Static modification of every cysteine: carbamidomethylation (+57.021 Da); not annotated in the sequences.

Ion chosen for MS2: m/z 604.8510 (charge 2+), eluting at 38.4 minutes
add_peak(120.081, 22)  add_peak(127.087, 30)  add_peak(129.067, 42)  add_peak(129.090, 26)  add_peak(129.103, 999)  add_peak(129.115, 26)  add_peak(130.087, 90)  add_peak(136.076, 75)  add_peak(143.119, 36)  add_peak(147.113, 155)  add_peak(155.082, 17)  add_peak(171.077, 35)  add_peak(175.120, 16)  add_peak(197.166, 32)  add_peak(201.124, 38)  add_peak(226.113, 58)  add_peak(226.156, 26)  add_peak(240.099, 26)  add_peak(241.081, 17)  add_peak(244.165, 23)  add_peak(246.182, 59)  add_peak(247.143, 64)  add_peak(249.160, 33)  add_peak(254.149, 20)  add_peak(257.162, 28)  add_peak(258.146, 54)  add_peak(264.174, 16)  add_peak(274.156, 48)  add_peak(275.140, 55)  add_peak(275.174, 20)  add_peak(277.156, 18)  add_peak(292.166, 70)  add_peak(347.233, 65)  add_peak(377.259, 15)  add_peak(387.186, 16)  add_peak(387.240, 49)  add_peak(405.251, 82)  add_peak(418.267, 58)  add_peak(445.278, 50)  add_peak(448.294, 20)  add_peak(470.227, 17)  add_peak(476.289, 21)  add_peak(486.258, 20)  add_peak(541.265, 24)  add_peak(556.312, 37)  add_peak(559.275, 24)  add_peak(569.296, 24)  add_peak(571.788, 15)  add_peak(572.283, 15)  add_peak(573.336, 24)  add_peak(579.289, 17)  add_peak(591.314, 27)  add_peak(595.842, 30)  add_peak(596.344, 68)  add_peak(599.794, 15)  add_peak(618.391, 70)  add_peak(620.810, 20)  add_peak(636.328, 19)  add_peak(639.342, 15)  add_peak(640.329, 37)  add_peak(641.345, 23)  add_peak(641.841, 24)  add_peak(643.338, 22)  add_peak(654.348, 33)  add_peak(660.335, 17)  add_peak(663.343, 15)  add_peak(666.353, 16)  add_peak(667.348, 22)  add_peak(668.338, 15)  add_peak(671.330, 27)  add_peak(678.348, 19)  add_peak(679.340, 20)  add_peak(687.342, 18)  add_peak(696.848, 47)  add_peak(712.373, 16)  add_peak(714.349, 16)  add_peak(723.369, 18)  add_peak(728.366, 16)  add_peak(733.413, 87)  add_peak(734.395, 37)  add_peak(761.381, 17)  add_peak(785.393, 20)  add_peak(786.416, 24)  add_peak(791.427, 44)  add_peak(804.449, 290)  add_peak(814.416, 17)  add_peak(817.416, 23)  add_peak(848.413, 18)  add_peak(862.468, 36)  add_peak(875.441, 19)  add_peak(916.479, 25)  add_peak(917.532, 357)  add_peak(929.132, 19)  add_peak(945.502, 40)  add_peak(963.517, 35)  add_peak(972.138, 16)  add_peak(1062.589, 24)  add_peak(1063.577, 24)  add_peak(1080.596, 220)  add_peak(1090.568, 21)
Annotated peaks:
* 147.113 = y(1) +K
* 246.182 = y(2) +V
* 347.233 = y(3) +T
* 418.267 = y(4) +A
* 618.391 = y(6) +SL
* 733.413 = y(7) +D
* 804.449 = y(8) +A
* 917.532 = y(9) +I
* 1080.596 = y(10) +Y
* 292.166 = b(2) +KY
* 405.251 = b(3) +I
* 476.289 = b(4) +A
* 591.314 = b(5) +D
* 678.348 = b(6) +S
* 791.427 = b(7) +L
* 862.468 = b(8) +A
* 963.517 = b(9) +T
* 1062.589 = b(10) +V
* 129.103 = y(1)-H2O
* 130.087 = y(1)-NH3
* 1063.577 = y(10)-NH3
* 274.156 = b(2)-H2O
* 275.140 = b(2)-NH3
* 387.240 = b(3)-H2O
* 660.335 = b(6)-H2O
* 945.502 = b(9)-H2O
* 264.174 = a(2)
* 377.259 = a(3)
* 448.294 = a(4)
* 595.842 = parent-H2O^2+
* 201.124 = SL internal
* 249.160 = YI-CO internal
* 277.156 = YI internal
* 387.186 = IADS internal
* 136.076 = Y immonium
Ranked matches:
1. KYIADSLATVK (prob. 0.99)
Share of listed intensity explained: 67% | Neutral mass: 1207.687 Da | Residues whose order the peaks leave open: none

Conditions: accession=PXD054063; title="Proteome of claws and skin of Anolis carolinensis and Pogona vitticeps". Species listed for the study: Anolis carolinensis and Pogona vitticeps. The sample: material: back skin. Digestion was done with trypsin. Setup: Orbitrap Exploris 480, HCD.